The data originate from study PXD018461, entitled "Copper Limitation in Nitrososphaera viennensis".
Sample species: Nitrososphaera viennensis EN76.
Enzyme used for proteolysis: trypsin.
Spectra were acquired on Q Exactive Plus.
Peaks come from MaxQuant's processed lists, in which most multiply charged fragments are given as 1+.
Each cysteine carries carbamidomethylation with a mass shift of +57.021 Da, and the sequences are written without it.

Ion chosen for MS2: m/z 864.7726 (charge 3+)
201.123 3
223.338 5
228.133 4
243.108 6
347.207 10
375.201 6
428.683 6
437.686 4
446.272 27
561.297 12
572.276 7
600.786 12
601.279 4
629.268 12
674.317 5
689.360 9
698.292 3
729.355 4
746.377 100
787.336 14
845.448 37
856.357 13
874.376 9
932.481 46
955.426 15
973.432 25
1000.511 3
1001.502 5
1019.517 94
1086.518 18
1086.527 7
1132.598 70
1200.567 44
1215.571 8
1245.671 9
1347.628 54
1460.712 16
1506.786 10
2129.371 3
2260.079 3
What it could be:
1. HYDNVSASVLGGFIISSVGQDGTIR 0.99
Chemical formula: C113H178N32O38
Monoisotopic mass: 2591.2980 Da
Precursor error: -0.8 ppm
Explained intensity: 93%
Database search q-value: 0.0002
Protein match: Homoserine kinase (thrB, A0A060HNB0)
Protein's organism: Nitrososphaera viennensis
Measured neutral mass: 2591.296 Da
Order not fixed by the main ion series: H1-V5, S6-A7, G22-R25
Labelled peaks:
| m/z | ion |
|---|---|
| 746.38 | y7 |
| 1019.52 | y10 |
| 1132.60 | y11 |
| 1347.63 | b13 |
| 932.48 | y9 |
| 1200.57 | b12 |
| 845.45 | y8 |
| 446.27 | y4 |
| 973.43 | b9 |
| 1086.52 | b10 |
| 1460.71 | b14 |
| 955.43 | b9-H2O |
| 787.34 | b7 |
| 856.36 | b8-H2O |
| 600.79 | b12++ |
| 561.30 | y5 |
| 629.27 | b5 |
| 1506.79 | y15 |
| 874.38 | b8 |
| 1245.67 | y12 |
| 689.36 | y6 |
| 572.28 | b11++ |
| 375.20 | int LGGF |
| 428.68 | b8-H2O++ |
| 1001.50 | y10-H2O |
| 674.32 | b13++ |
| 228.13 | int LGG |
| 729.36 | y7-NH3 |
| 437.69 | b8++ |
| 201.12 | int IS |
| 698.29 | b6-H2O |